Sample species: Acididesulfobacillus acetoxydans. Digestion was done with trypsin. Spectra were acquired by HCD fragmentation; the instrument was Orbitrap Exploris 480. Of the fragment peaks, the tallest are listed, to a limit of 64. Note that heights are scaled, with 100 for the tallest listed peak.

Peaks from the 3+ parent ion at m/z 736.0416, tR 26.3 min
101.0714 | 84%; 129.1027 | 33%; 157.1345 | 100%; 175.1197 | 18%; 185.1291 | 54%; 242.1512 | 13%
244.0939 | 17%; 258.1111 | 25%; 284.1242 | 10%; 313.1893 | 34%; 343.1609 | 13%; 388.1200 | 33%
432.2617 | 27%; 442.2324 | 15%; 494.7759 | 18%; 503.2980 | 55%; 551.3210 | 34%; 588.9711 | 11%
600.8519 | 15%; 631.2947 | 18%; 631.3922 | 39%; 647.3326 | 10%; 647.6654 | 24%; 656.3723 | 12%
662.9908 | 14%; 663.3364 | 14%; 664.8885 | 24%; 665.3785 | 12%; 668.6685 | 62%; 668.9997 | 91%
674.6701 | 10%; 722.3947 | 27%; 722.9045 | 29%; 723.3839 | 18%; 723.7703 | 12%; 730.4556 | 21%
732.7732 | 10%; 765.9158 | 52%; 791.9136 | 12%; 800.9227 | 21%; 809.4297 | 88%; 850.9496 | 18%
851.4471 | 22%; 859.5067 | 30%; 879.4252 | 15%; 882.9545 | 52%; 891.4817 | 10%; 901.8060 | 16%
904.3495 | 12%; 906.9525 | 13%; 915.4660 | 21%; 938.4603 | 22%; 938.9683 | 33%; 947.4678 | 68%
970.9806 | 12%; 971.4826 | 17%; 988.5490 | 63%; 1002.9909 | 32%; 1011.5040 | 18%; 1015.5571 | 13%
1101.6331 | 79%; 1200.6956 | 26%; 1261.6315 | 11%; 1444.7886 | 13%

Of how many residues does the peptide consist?
The peptide has 20 residues.

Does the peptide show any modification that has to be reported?
Yes, oxidation on M5.

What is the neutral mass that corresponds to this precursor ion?
Neutral mass: 2205.103 Da; formula: (m/z − 1.00728) × 3.

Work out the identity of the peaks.
imm Q at 101.0714, a2 at 157.1345, y1 at 175.1197, b2 at 185.1291, internal LQ at 242.1512, internal DQ at 244.0939, internal QE at 258.1111, b3 at 313.1893, internal DQV at 343.1609, y4 at 432.2617, b4 at 442.2324, y9 2+ at 494.7759, y5 at 503.2980, y10 2+ at 551.3210, y11 2+ at 600.8519, y6 at 631.3922, y12-NH3 2+ at 656.3723, y12 2+ at 664.8885, y18 3+ at 674.6701, y13 2+ at 722.3947, y7 at 730.4556, y14 2+ at 765.9158, y15-NH3 2+ at 800.9227, y15 2+ at 809.4297, y16-CH4SO 2+ at 850.9496, y16-CH4SO 2+ M+1 at 851.4471, y8 at 859.5067, b16-NH3 2+ at 879.4252, y16 2+ at 882.9545, y17-CH4SO 2+ at 915.4660, y17-H2O 2+ at 938.4603, y17-NH3 2+ at 938.9683, y17 2+ at 947.4678, y9 at 988.5490, y18-NH3 2+ at 1002.9909, y18 2+ at 1011.5040, y10 at 1101.6331, y11 at 1200.6956

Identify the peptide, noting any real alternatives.
ALQEM[Oxidation]SSDQVIEEVKASGLR (99%)